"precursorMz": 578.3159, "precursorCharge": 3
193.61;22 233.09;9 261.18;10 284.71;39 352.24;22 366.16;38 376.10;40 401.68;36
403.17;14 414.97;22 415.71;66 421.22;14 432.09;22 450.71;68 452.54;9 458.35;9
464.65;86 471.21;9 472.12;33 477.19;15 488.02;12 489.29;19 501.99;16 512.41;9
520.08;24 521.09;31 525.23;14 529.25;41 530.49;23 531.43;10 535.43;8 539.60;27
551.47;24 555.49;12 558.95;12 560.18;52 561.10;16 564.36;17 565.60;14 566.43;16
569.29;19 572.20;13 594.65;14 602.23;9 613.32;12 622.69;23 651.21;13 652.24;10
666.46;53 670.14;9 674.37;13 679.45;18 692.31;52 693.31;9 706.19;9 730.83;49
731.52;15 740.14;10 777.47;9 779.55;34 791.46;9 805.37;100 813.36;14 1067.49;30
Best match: [+229.1629]-RLS[+79.9663]YVLFIQER
How sure: 99%
Other contenders: none found
Modifications: a TMT 6/10/11-plex tag on the N-terminus and phosphorylation on S3
Theoretical neutral mass: 1731.9276 Da
Precursor mass error: -1.0 ppm
Intensity explained: 47%
Cleavages seen: 6 of 10
Source protein: Glycerol-3-phosphate acyltransferase 1, mitochondrial (GPAM, Q9HCL2)
Protein positions: 108-118
Observed mass: 1731.926 Da
Labelled peaks: 193.61 b1^2, 284.71 b3-98^2, 366.16 b4-98^2, 403.17 y6^2, 415.71 b5-98^2 or b4^2, 432.09 y3, 464.65 b5^2, 471.21 a2, 472.12 b6-98^2, 521.09 b6^2, 572.20 precursor-18^3, 594.65 b7^2, 602.23 b8-98^2, 651.21 b8^2, 666.46 b9-98^2, 674.37 y10^2, 692.31 y5, 693.31 y5 iso1, 730.83 b10-98^2, 805.37 y6, 1067.49 y8

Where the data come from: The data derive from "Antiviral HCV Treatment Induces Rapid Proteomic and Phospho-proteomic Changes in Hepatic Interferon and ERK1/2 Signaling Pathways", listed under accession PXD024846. Taxon: Homo sapiens. Sample conditions: material: liver biopsy; clinical group: chronic hepatitis C virus infection; treatment: before and after direct-acting antiviral therapy mixed in TMT plex. The mass spectrometer used for acquisition was Orbitrap Fusion. Low-resolution MS/MS; allow 0.5 m/z on fragment masses.